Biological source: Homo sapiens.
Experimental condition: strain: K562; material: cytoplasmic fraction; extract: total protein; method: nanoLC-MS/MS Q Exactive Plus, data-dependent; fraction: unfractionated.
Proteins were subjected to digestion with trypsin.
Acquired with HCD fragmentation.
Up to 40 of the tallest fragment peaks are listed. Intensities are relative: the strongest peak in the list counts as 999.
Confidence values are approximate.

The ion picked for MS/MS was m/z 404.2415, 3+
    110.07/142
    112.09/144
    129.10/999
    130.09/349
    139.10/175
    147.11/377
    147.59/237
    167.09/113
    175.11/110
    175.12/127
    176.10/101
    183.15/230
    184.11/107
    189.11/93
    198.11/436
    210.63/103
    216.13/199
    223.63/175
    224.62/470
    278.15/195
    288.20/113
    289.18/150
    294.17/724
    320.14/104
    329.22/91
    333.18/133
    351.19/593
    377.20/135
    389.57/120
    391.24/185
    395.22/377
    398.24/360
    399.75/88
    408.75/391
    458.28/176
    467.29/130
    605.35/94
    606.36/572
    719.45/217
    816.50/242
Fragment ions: y1 = 147.11 | y2 = 278.15 | y3 = 391.24 | y5 = 606.36 | y6 = 719.45 | y7 = 816.50 | y7²⁺ = 408.75 | b2 = 294.17 | b2²⁺ = 147.59 | b3 = 395.22 | b3²⁺ = 198.11 | b5 = 605.35 | b8²⁺ = 467.29 | y1-H2O = 129.10 | y1-NH3 = 130.09 | y7-H2O²⁺ = 399.75 | b3-H2O = 377.20 | b3-H2O²⁺ = 189.11 | b8-H2O²⁺ = 458.28 | prec-H2O³⁺ = 398.24 | internal SK = 216.13 | internal LSK = 329.22 | imm(H) = 110.07 | imm(R-NH3) = 112.09
Top hit: RHTPLSKLMK, probability 99%
Chemical formula: C53H95N17O13S; Monoisotopic mass: 1209.7016 Da; Explained intensity: 70%; Precursor neutral mass: 1209.703 Da; Residues whose order the peaks leave open: R1-H2, S6-K7